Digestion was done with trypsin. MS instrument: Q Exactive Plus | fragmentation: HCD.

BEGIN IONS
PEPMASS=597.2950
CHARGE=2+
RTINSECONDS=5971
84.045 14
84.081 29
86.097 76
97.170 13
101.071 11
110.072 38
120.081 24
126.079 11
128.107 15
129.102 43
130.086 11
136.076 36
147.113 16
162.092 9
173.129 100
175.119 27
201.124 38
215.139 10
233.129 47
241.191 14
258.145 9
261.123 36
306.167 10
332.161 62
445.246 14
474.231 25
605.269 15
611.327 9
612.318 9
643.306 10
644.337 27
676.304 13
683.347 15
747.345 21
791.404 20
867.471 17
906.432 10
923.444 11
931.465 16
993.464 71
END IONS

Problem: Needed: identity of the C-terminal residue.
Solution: The residue is arginine (R).

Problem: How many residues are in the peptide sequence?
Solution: Its length is 11 residues.

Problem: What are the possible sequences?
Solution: TVSDFGISPDR
Match confidence: secure
Also possible: -

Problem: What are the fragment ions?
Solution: 175.119 [y1], 474.231 [y4], 644.337 [y6], 791.404 [y7], 906.432 [y8], 993.464 [y9], 201.124 [b2], 173.129 [a2], 258.145 [int GIS], 86.097 [Imm-L/I], 120.081 [Imm-F]

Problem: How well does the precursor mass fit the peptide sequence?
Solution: That is an error of +2.5 ppm, since the calculated m/z is 597.2935.

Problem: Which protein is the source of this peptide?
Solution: UDP-N-acetylglucosamine--peptide N-acetylglucosaminyltransferase 110 kDa subunit (sxc, Q7KJA9), residues 909 to 919.

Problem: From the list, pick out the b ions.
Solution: b2.

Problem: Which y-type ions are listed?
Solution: y1, y4, y6, y7, y8 and y9.